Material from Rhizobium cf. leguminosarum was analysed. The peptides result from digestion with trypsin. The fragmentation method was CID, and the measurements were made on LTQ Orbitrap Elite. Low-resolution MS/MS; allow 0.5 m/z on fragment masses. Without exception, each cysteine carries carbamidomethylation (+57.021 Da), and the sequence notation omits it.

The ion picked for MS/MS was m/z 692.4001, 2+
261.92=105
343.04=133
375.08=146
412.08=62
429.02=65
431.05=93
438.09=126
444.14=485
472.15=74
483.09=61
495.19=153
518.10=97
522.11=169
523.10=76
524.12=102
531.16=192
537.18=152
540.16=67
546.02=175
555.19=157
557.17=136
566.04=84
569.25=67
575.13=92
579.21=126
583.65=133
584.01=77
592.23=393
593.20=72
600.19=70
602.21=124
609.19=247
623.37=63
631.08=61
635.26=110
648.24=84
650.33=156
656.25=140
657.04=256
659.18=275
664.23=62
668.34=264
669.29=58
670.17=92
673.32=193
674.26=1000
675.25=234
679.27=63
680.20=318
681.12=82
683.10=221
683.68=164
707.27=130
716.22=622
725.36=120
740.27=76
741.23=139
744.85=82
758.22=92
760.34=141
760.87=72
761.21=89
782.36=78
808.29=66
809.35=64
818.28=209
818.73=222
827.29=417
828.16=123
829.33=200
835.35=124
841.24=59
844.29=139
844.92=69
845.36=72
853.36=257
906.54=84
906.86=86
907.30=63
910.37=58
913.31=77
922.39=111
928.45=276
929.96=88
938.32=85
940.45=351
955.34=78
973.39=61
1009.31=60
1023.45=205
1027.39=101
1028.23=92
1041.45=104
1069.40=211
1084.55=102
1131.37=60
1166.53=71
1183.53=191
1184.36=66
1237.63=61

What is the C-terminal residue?
That is arginine (R).

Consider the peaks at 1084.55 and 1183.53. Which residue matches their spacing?
Delta = 98.98; match: valine (V) (residue mass 99.07).

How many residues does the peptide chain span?
15 residues in total.

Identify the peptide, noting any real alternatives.
SIVGVVLGGASTPAR
Confidence: 0.99

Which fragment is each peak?
343.04 -> y3, 438.09 -> b5-18, 444.14 -> y4, 531.16 -> y5, 537.18 -> b6-18, 555.19 -> b6, 592.23 -> y13^2, 602.21 -> y6, 650.33 -> b7-18, 659.18 -> y7, 668.34 -> b7, 669.29 -> b7 M+1, 707.27 -> b8-18, 716.22 -> y8, 725.36 -> b8, 782.36 -> b9, 829.33 -> y9, 835.35 -> b10-18, 853.36 -> b10, 910.37 -> y10-18, 922.39 -> b11-18, 928.45 -> y10, 940.45 -> b11, 1023.45 -> b12-18, 1027.39 -> y11, 1041.45 -> b12, 1084.55 -> y12, 1166.53 -> y13-17, 1183.53 -> y13, 1184.36 -> y13 M+1